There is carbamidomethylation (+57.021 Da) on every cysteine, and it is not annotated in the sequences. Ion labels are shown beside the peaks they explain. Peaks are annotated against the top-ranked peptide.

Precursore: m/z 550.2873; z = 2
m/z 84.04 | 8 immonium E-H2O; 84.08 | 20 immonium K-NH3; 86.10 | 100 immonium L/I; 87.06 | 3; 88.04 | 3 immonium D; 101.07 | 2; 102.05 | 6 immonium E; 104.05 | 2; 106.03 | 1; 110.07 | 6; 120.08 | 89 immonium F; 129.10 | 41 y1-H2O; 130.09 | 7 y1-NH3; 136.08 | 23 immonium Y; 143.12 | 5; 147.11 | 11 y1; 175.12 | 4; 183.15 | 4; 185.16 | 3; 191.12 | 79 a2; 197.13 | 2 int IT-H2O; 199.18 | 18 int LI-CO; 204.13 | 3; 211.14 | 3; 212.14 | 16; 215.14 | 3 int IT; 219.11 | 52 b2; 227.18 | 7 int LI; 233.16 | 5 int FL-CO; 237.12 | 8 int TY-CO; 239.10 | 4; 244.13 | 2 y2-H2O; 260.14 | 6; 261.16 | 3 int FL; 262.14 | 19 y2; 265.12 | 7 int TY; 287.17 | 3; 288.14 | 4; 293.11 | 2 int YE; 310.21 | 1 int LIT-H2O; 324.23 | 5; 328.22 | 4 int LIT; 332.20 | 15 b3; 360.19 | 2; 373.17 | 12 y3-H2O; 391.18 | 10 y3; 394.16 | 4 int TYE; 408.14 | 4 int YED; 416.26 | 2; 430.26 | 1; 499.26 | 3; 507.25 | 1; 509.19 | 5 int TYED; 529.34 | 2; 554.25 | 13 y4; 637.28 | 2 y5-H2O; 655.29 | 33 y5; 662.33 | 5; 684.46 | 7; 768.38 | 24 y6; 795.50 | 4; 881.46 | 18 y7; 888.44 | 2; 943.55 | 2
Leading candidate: AFLITYEDK [0.99]
Mods: none
Molecular formula: C52H78N10O16
Matched intensity: 86%
Cleavages seen: 7 of 8
Precursor neutral mass: 1098.560 Da
Order not fixed by the main ion series: A1-F2

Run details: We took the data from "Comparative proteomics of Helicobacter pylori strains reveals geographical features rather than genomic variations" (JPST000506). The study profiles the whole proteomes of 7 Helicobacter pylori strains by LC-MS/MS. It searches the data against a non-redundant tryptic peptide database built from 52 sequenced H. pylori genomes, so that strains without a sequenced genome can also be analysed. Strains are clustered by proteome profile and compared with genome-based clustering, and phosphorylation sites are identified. The peptides result from digestion with trypsin.